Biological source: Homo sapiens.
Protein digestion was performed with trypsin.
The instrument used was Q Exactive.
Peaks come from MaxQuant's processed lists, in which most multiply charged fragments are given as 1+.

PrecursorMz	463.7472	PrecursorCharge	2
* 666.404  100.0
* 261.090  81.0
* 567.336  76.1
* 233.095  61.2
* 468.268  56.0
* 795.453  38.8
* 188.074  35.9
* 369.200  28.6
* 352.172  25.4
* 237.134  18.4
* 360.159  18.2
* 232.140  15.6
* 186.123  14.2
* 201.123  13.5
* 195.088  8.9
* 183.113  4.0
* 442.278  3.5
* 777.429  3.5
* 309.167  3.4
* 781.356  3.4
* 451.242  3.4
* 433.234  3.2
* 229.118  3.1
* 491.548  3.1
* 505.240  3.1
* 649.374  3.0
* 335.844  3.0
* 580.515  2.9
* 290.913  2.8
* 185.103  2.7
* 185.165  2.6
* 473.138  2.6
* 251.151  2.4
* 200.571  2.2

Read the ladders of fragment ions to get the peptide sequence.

Given a precursor m/z of 463.7472 and a charge of 2+, the neutral mass equals 925.480 Da.

y fragments, read from the C-terminus, starting with one water and one proton (19.018):
y2 232.140: +213.122 = perhaps G + R, or N + V (order unknown)
y3 369.200: +137.060 = H
y4 468.268: +99.068 = V
y5 567.336: +99.068 = V
y6 666.404: +99.068 = V
y7 795.453: +129.049 = E
Going from the last y ion to the whole peptide (MH+): 131.03 = M

Take a proton (1.007) as the start and read the b series from the N-terminus:
b2 261.090: +260.083 = perhaps E + M (order unknown)
b3 360.159: +99.069 = V

Putting the steps together: MEVVVH{213.122}. This is not a full sequence.

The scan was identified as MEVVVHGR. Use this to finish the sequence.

The gap of 213.122 is GR, calculated 213.123.
The peptide's calculated mass is 925.480 Da.

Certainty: high
Fragment matches: 232.140 [y2+] | 369.200 [y3+] | 468.268 [y4+] | 567.336 [y5+] | 666.404 [y6+] | 795.453 [y7+] | 261.090 [b2+] | 360.159 [b3+] | 352.172 [y3-NH3+] | 451.242 [y4-NH3+] | 649.374 [y6-NH3+] | 777.429 [y7-H2O+] | 233.095 [a2+] | 195.088 [internal HG] | 201.123 [internal EV-CO] | 229.118 [internal EV] | 237.134 [internal VH]